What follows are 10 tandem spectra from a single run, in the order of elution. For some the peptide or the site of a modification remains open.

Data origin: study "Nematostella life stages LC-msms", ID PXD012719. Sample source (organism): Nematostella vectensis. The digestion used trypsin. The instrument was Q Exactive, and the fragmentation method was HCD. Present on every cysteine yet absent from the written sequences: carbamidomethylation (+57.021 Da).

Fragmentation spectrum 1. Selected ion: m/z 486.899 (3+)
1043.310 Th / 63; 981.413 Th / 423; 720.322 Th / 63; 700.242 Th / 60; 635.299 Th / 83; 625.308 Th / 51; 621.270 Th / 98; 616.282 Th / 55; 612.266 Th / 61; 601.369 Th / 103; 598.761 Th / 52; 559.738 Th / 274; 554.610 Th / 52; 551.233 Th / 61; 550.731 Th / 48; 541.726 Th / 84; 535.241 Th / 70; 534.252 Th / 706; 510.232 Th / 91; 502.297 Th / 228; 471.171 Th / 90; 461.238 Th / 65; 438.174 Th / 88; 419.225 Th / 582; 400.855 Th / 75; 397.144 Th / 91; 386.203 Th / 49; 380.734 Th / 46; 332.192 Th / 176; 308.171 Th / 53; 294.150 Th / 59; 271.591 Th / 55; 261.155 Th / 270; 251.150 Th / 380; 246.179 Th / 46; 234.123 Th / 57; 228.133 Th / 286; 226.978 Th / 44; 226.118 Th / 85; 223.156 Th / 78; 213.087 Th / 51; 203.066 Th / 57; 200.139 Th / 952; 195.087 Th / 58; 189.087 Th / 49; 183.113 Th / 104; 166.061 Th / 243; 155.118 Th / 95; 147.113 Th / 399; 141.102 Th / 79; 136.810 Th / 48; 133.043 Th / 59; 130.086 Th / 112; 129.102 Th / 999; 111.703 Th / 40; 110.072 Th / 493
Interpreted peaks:
110.072 → H immonium
129.102 → y1-H2O+
130.086 → y1-NH3+
147.113 → y1+
189.087 → internal ST
195.087 → internal HG
200.139 → a2+
203.066 → internal SD
223.156 → internal IH-CO
228.133 → b2+
251.150 → internal IH
261.155 → y2+
308.171 → internal IHG
332.192 → y3+
397.144 → internal HGSD
419.225 → y4+
534.252 → y5+
550.731 → y11-H2O++
551.233 → y11-H2O++ M+1
559.738 → y11++
616.282 → y12++
635.299 → y6+
981.413 → y10+
Leading candidate: NIIHGSDSTDSANK (prob. 0.99)
Molecular formula: C58H95N19O25; Matched intensity: 72%; Backbone bonds with an ion: 9 of 13; Source protein: nucleoside-diphosphate kinase (NEMVEDRAFT_v1g115087, A7SE67); Taxon: Nematostella vectensis; Residues whose order the peaks leave open: N1-I2, G5-S8

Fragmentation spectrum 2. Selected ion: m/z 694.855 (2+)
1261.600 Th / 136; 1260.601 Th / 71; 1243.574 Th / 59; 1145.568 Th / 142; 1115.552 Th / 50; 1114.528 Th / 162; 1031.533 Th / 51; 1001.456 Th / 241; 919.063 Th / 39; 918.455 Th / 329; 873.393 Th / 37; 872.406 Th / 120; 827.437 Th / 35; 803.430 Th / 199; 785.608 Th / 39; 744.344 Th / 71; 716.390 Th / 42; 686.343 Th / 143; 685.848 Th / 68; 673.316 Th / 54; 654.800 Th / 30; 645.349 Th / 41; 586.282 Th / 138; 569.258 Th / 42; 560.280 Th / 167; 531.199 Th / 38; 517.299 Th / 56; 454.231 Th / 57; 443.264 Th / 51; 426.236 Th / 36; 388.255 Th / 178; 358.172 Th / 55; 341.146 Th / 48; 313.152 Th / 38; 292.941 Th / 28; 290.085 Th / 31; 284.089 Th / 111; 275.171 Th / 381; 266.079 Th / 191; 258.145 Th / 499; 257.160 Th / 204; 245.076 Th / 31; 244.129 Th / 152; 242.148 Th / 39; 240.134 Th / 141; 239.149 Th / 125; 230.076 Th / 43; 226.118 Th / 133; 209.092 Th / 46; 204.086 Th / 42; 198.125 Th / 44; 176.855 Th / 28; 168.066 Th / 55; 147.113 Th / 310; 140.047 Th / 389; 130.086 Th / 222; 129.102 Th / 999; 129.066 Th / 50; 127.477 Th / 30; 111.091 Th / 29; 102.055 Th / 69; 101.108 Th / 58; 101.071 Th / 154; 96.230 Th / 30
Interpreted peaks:
101.071 → a1+
101.108 → K immonium
102.055 → E immonium
129.102 → y1-H2O+
130.086 → y1-NH3+
147.113 → y1+
257.160 → y2-H2O+
258.145 → y2-NH3+
275.171 → y2+
388.255 → y3+
517.299 → y4+
685.848 → precursor-H2O++
686.343 → precursor-NH3++
872.406 → b7+
1001.456 → b8+
1114.528 → b9+
Leading candidate: QREEEISELQK (prob. 0.90)
Molecular formula: C57H97N17O23; Matched intensity: 50%; Backbone bonds with an ion: 4 of 10; Source protein: Coiled-coil domain-containing protein 77 (NEMVEDRAFT_v1g214804, A7SN36); Taxon: Nematostella vectensis; Residues whose order the peaks leave open: Q1-S7

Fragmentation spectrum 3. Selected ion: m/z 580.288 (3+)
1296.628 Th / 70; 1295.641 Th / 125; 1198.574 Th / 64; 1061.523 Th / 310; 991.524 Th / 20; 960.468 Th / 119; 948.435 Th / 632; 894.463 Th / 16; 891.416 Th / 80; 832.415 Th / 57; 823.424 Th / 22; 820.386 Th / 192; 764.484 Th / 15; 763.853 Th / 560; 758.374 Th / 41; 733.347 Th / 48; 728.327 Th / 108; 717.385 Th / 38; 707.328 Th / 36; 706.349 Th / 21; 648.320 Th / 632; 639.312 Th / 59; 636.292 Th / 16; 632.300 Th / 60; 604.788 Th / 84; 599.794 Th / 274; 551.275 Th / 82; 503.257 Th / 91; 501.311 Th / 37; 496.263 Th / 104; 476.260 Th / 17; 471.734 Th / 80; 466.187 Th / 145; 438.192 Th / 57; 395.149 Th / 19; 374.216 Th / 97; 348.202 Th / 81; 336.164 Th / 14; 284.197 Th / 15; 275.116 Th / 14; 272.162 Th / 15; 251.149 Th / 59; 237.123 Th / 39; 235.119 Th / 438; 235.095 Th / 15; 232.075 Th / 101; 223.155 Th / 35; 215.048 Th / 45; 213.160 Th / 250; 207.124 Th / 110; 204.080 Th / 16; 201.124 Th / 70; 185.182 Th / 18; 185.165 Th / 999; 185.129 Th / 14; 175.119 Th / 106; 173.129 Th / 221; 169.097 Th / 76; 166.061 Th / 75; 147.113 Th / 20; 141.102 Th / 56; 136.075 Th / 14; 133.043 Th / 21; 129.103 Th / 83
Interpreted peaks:
133.043 → C(cam) immonium
175.119 → y1+
185.129 → internal IA
185.165 → a2+
204.080 → internal AC-CO
207.124 → internal PH-CO
213.160 → b2+
223.155 → internal HL-CO
232.075 → internal AC
235.119 → internal PH
251.149 → internal HL
284.197 → b3+
348.202 → internal PHL
374.216 → y3+
395.149 → internal CPH
466.187 → internal ACPH
476.260 → internal PHLGA
503.257 → y4+
599.794 → y11++
632.300 → y5+
639.312 → y12-H2O++
648.320 → y12++
733.347 → y6+
763.853 → y14++
820.386 → y7+
891.416 → y8+
948.435 → y9+
1061.523 → y10+
1198.574 → y11+
1295.641 → y12+
Leading candidate: VIACPHLGASTEEAQR (prob. 0.99)
Molecular formula: C72H119N23O25S; Matched intensity: 76%; Backbone bonds with an ion: 13 of 15; Source protein: D-3-phosphoglycerate dehydrogenase (NEMVEDRAFT_v1g170150, A7SFV8); Taxon: Nematostella vectensis; Residues whose order the peaks leave open: V1-I2, A14-Q15

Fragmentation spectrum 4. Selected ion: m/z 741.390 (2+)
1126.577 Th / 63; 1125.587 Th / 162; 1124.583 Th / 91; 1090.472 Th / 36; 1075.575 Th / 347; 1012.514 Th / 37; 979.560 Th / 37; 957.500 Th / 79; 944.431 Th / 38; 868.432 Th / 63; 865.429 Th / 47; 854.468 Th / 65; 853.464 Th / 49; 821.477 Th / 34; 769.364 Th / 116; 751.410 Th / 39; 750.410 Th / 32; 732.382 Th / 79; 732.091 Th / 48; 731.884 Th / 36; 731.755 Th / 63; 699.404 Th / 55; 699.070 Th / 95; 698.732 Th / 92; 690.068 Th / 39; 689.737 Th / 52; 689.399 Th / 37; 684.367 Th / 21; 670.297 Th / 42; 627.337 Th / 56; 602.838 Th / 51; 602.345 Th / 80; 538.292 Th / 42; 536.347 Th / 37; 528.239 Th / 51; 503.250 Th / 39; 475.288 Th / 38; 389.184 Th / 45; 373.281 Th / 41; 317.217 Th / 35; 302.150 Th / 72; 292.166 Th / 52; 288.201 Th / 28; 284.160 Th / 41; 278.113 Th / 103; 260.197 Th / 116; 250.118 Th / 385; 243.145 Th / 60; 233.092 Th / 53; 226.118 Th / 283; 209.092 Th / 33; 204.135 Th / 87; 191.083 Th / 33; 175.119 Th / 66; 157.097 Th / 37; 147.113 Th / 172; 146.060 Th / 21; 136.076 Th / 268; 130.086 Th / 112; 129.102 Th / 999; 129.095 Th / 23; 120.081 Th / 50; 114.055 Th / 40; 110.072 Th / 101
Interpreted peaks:
120.081 → F immonium
129.102 → y1-H2O+
130.086 → y1-NH3+
136.076 → Y immonium
147.113 → y1+
204.135 → y2+
250.118 → a2+
278.113 → b2+
317.217 → y3+
389.184 → b3-NH3+
475.288 → y5+
538.292 → y10++
602.345 → y11++
731.884 → precursor-H2O++
732.382 → precursor-NH3++
750.410 → y7+
751.410 → y7+ M+1
865.429 → y8+
1075.575 → y10+
Leading candidate: NYKPLDFQGTLGK with an M+1 precursor (prob. 0.80)

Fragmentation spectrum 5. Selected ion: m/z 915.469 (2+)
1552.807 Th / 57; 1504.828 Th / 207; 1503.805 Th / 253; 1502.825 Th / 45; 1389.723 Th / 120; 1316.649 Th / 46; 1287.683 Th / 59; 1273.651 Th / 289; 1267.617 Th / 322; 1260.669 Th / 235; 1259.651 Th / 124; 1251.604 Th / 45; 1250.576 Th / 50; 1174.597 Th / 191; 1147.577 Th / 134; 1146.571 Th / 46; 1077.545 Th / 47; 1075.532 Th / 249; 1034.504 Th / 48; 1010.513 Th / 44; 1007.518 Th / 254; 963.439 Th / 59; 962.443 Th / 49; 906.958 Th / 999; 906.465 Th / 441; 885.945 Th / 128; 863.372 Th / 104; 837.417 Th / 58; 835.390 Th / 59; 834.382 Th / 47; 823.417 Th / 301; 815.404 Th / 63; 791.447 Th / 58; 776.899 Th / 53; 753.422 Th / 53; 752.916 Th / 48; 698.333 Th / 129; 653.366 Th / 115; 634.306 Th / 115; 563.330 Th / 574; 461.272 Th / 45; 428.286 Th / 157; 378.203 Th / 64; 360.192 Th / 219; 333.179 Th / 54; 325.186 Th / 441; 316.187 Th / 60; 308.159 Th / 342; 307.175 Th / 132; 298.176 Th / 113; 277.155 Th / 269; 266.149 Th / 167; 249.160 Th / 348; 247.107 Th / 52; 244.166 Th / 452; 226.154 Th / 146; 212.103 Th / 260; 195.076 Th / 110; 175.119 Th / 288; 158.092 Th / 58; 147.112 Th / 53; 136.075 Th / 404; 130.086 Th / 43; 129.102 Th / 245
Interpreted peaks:
158.092 → y1-NH3+
175.119 → y1+
563.330 → y4+
634.306 → b11++
698.333 → b12++
791.447 → y6+
823.417 → b7+
837.417 → y14++
906.465 → precursor-H2O++
906.958 → precursor-NH3++
1007.518 → y8+
1250.576 → b11-NH3+
1267.617 → b11+
1316.649 → y11+
Leading candidate: RPLFHGDSEIDQLFR (prob. 0.99)
Molecular formula: C82H124N24O24; Matched intensity: 34%; Backbone bonds with an ion: 7 of 14; Source protein: Protein kinase domain-containing protein (NEMVEDRAFT_v1g228964, A7RXS1); Taxon: Nematostella vectensis; Residues whose order the peaks leave open: P2-F4, H5-D7, S8-E9, I10-D11, L13-F14

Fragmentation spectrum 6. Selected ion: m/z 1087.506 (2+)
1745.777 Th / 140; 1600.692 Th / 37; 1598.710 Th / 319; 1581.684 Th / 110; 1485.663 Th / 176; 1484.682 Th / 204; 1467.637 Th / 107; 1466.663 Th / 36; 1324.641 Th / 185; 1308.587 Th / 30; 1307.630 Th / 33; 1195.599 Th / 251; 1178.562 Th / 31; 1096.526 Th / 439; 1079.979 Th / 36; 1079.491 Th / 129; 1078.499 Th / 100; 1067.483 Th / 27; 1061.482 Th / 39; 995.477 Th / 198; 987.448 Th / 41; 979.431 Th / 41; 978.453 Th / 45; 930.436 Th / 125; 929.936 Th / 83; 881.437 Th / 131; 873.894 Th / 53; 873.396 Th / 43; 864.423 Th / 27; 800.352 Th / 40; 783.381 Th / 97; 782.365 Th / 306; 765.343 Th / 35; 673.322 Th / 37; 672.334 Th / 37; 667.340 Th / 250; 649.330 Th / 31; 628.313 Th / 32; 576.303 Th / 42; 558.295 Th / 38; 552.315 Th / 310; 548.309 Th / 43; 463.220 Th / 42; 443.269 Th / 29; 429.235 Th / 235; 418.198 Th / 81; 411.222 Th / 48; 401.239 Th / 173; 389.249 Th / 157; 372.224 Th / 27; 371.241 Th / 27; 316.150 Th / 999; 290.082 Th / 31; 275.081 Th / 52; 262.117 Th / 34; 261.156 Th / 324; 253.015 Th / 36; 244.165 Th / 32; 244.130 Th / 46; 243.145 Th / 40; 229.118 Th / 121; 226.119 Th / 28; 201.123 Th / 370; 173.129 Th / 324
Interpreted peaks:
173.129 → a2+
201.123 → b2+
229.118 → internal LD
243.145 → y2-H2O+
244.130 → y2-NH3+
261.156 → y2+
262.117 → internal FN
275.081 → internal NC
290.082 → internal CE
316.150 → b3+
371.241 → y3-H2O+
372.224 → y3-NH3+
389.249 → y3+
401.239 → a4+
411.222 → b4-H2O+
429.235 → b4+
548.309 → a5+
552.315 → y4+
558.295 → b5-H2O+
576.303 → b5+
649.330 → y5-H2O+
667.340 → y5+
672.334 → b6-H2O+
673.322 → b6-NH3+
765.343 → y6-NH3+
782.365 → y6+
873.396 → y14++
873.894 → y14++ M+1
881.437 → y7+
929.936 → y15++
930.436 → y15++ M+1
978.453 → y8-NH3+
987.448 → y16++
995.477 → y8+
1078.499 → b9+
1079.491 → y9-NH3+
1096.526 → y9+
1178.562 → y10-NH3+
1195.599 → y10+
1324.641 → y11+
1466.663 → y12-H2O+
1467.637 → y12-NH3+
1484.682 → y12+
1581.684 → y13-NH3+
1598.710 → y13+
1745.777 → y14+
Leading candidate: SLDLFNCEVTNVDDYKNK (prob. 0.99)
Molecular formula: C93H144N24O34S; Matched intensity: 89%; Backbone bonds with an ion: 15 of 17; Source protein: Acidic leucine-rich nuclear phosphoprotein 32 family member A (NEMVEDRAFT_v1g104042, A7S469); Taxon: Nematostella vectensis; Residues whose order the peaks leave open: S1-L2, N17-K18

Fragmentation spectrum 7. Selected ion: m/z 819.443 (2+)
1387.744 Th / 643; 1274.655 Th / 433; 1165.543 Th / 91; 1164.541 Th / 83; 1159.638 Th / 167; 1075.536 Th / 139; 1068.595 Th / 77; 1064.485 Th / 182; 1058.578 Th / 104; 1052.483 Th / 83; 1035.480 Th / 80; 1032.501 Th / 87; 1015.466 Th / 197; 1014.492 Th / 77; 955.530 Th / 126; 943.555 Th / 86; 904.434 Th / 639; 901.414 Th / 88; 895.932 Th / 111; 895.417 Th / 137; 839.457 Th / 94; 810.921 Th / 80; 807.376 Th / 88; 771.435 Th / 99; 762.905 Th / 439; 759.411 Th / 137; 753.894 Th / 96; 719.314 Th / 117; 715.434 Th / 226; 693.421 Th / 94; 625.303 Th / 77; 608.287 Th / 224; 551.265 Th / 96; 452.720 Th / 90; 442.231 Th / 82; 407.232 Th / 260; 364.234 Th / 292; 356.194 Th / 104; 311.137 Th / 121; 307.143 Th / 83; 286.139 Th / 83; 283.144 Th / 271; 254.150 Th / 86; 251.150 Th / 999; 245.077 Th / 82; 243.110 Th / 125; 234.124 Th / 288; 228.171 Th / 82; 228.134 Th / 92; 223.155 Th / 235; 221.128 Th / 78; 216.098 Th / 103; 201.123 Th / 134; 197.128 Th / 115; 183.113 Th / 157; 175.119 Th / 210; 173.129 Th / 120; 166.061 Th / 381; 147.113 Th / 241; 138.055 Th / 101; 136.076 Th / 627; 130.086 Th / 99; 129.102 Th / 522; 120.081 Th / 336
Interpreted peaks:
175.119 → y1+
223.155 → a2+
251.150 → b2+
364.234 → b3+
753.894 → y13-H2O++
762.905 → y13++
943.555 → y8+
1058.578 → y9+
1159.638 → y10+
1274.655 → y11+
1387.744 → y12+
Leading candidate: IHLDTDENLLSVIR (prob. 0.99)
Molecular formula: C71H120N20O24; Matched intensity: 31%; Backbone bonds with an ion: 7 of 13; Source protein: JmjC domain-containing protein (NEMVEDRAFT_v1g242274, A7S1Y1); Taxon: Nematostella vectensis; Residues whose order the peaks leave open: E7-I13

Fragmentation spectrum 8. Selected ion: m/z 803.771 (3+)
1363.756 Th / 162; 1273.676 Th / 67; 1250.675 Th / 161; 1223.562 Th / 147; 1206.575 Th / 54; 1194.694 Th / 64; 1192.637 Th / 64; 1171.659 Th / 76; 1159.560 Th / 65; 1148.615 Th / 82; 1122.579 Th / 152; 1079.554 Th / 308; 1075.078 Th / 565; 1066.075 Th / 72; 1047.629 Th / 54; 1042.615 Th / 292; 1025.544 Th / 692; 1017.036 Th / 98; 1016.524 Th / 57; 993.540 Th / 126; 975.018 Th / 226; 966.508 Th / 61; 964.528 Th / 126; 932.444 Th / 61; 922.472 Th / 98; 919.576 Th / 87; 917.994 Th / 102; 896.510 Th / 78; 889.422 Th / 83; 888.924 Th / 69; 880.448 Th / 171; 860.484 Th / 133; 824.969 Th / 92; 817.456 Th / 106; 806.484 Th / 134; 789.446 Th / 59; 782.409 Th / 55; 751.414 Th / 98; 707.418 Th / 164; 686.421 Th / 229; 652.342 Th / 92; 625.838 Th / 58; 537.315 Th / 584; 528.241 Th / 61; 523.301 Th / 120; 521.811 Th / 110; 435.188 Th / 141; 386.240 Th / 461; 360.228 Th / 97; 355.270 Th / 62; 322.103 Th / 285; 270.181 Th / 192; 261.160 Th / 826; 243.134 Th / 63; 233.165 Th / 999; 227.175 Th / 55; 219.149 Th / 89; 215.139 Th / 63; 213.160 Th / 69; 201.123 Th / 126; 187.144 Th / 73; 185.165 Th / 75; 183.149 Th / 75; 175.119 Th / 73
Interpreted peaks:
187.144 → internal TI-CO
201.123 → y2-NH3+
215.139 → internal TI
227.175 → internal II
233.165 → a2+
243.134 → internal EL
261.160 → b2+
355.270 → internal IIK
360.228 → b3+
386.240 → y4+
523.301 → y5+
625.838 → y11++
652.342 → y6+
751.414 → y7+
789.446 → y14++
824.969 → y15++
860.484 → y16++
880.448 → y8+
917.994 → y17++
966.508 → y18-NH3++
975.018 → y18++
993.540 → y9+
1017.036 → y19-NH3++
1025.544 → y19++
1066.075 → y20-H2O++
1075.078 → y20++
1122.579 → y10+
1148.615 → y21++
1250.675 → y11+
1363.756 → y12+
Leading candidate: LFVTNDAATIIKELEVEHPAAK (prob. 0.99)
Molecular formula: C109H177N27O34; Matched intensity: 59%; Backbone bonds with an ion: 17 of 21; Source protein: T-complex protein 1 subunit theta (NEMVEDRAFT_v1g244189, A7SBU6); Taxon: Nematostella vectensis; Residues whose order the peaks leave open: T9-I10, P19-K22

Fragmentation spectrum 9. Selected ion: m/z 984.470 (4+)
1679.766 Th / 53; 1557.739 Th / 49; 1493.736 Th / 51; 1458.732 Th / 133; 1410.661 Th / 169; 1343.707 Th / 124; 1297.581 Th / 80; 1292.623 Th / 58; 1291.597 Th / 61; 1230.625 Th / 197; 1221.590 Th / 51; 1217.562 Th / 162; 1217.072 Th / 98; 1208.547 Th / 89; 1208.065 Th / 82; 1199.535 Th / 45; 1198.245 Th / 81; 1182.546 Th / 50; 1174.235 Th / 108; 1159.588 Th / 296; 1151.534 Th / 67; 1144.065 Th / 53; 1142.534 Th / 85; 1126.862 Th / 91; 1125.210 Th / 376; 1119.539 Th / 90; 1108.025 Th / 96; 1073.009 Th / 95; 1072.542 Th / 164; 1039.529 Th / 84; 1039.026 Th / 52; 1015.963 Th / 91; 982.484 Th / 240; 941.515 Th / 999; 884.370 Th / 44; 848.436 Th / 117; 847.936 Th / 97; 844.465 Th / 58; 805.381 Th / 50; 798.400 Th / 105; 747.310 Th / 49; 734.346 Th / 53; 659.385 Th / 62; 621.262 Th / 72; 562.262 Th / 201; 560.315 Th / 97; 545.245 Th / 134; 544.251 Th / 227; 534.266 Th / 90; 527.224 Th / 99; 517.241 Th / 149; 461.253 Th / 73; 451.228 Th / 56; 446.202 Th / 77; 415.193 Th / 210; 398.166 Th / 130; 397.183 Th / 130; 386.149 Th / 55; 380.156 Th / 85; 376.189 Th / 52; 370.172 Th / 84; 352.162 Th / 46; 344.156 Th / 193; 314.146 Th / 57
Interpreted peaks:
314.146 → internal GGQA
344.156 → b4+
352.162 → internal DVH
386.149 → internal PQC
397.183 → b5-H2O+
398.166 → b5-NH3+
415.193 → b5+
534.266 → a6+
544.251 → b6-H2O+
560.315 → y5+
562.262 → b6+
621.262 → internal PGDVHD
659.385 → y6+
747.310 → internal PQCVFD
798.400 → y15++
844.465 → y8+
847.936 → y16++
848.436 → y16++ M+1
941.515 → y9+
982.484 → y19++
1039.026 → y20++
1039.529 → y20++ M+1
1125.210 → y30+++
1159.588 → y11+
1174.235 → y31+++
1230.625 → y12+
1343.707 → y13+
1458.732 → y14+
1679.766 → b31-NH3++
Leading candidate: TGGQAFPQCVFDHWQVLPGDVHDLASMPGQVVANTR (prob. 0.99)
Molecular formula: C173H260N50O52S2; Matched intensity: 62%; Backbone bonds with an ion: 15 of 35; Residues whose order the peaks leave open: T1-Q4, P7-V16, P18-D20, S26-M27, G29-Q30, V32-R36

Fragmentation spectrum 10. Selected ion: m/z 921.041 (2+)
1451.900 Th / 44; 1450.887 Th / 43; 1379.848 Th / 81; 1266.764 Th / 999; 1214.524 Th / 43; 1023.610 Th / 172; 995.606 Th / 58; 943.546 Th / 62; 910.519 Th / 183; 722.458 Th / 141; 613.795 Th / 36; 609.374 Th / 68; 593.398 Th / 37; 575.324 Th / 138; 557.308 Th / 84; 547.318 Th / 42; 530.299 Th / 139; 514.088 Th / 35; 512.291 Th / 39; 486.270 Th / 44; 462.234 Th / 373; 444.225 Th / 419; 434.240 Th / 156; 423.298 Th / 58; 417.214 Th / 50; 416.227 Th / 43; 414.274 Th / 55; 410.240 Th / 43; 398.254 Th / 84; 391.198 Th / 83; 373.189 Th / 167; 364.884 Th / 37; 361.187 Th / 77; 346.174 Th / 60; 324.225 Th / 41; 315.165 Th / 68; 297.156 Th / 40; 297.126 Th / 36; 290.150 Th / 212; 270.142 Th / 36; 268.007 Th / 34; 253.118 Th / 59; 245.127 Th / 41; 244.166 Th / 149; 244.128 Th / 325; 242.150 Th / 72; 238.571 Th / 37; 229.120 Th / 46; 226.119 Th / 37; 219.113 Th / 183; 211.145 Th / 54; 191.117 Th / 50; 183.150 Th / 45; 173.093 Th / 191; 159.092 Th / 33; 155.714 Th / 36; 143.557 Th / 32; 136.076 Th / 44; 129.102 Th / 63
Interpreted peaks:
129.102 → y1-H2O+
159.092 → W immonium
173.093 → b2+
183.150 → internal IP-CO
191.117 → internal AF-CO
211.145 → internal IP
219.113 → internal AF
226.119 → b3-H2O+
244.128 → b3+
244.166 → y2+
290.150 → internal AAF
361.187 → internal AAFA
373.189 → b4-H2O+
391.198 → b4+
414.274 → y4+
423.298 → internal PLLV
434.240 → a5+
444.225 → b5-H2O+
462.234 → b5+
557.308 → b6-H2O+
575.324 → b6+
609.374 → internal PLLVW
722.458 → internal PLLVWI
943.546 → y8+
1266.764 → y11+
1379.848 → y12+
1450.887 → y13+
1451.900 → y13+ M+1
Leading candidate: TAAFAIPLLVWIMGLPK (prob. 0.99)
Molecular formula: C91H145N19O19S; Matched intensity: 71%; Backbone bonds with an ion: 8 of 16; Source protein: Probable ATP-dependent RNA helicase DDX23 (NEMVEDRAFT_v1g228991, A7RYA5); Taxon: Nematostella vectensis; Residues whose order the peaks leave open: T1-A2, P7-L9, V10-M13, G14-L15, P16-K17